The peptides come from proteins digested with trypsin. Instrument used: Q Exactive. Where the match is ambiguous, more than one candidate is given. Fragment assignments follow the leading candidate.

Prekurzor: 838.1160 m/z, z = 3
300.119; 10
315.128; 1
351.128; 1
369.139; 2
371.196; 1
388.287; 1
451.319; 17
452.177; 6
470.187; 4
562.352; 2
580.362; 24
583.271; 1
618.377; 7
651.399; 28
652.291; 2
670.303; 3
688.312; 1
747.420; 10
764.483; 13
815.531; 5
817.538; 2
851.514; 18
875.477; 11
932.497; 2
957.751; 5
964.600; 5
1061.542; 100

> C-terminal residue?
Lysine (K).

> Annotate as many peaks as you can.
y1	451.319
y2	580.362
y3	651.399
y4	764.483
y5	851.514
y6	964.600
b3	618.377
b4	747.420
b5	875.477
b6	932.497
b7	1061.542
y2-18	562.352
internal-PDS	300.119
internal-EQG	315.128

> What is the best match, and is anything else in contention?
- [+304.2071]-ELAEQGEPDSSTLSLAEK[+304.2071] (secure, 99%)

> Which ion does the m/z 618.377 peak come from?
The signal at m/z 618.377 is annotated b3: the first 3 residues (ELA), charge 1+.

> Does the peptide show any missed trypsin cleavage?
No, none.

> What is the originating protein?
Supervillin (SVIL, O95425), residues 801 to 818.

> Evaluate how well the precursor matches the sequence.
The computed m/z is 838.1140; the error is therefore +2.4 ppm.